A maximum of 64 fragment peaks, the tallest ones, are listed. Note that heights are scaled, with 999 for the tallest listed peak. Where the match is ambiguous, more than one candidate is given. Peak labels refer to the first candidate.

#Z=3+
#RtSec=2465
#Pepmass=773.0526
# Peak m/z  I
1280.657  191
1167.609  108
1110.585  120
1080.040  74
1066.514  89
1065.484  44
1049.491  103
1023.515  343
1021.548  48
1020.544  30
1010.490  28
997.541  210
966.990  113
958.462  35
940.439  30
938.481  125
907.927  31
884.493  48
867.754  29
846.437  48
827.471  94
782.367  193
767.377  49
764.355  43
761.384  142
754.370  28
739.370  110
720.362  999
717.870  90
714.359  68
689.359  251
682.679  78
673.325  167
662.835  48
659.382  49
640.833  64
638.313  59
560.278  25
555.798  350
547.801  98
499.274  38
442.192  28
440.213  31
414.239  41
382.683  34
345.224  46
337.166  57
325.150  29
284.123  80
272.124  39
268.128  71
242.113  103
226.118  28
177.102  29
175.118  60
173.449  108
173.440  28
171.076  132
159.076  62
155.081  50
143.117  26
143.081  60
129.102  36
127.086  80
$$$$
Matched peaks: 175.118 = y1, 345.224 = y3, 659.382 = y6, 827.471 = y8, 414.239 = y8++, 884.493 = y9, 997.541 = y10, 499.274 = y10++, 1110.585 = y11, 555.798 = y11++, 1167.609 = y12, 1280.657 = y13, 640.833 = y13++, 689.359 = y14++, 717.870 = y15++, 761.384 = y16++, 846.437 = y18++, 938.481 = y20++, 966.990 = y21++, 1023.515 = y22++, 682.679 = y22+++, 1080.040 = y23++, 720.362 = y23+++, 739.370 = y24+++, 159.076 = b2, 272.124 = b3, 442.192 = b5, 940.439 = b11, 767.377 = precursor-NH3+++, 127.086 = GP-CO internal, 143.081 = GP(+15.99)-CO internal, 155.081 = GP internal, 171.076 = GP(+15.99) internal, 226.118 = GPA internal, 242.113 = GPS internal, 268.128 = P(+15.99)GP internal, 284.123 = GP(+15.99)P(+15.99) internal, 325.150 = GPP(+15.99)G internal
Putative peptide: TGP(+15.99)P(+15.99)GPSGISGPP(+15.99)GP(+15.99)P(+15.99)GPAGKEGLR
Confidence: 90%
PTMs: oxidation on P3, oxidation on P4, oxidation on P13, oxidation on P15 and oxidation on P16 | Calculated monoisotopic mass: 2316.1346 Da | Precursor error: +0.6 ppm | Share of listed intensity explained: 75% | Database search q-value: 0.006 | Measured neutral mass: 2316.136 Da | Residues the ladder does not order: P6-S7, G8-I9, P18-A19, G20-E22, G23-L24

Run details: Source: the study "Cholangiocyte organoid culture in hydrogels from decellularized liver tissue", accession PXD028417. The sample comes from Homo sapiens. Peptides were produced with trypsin as the protease. Spectra were recorded on Orbitrap Fusion using HCD fragmentation.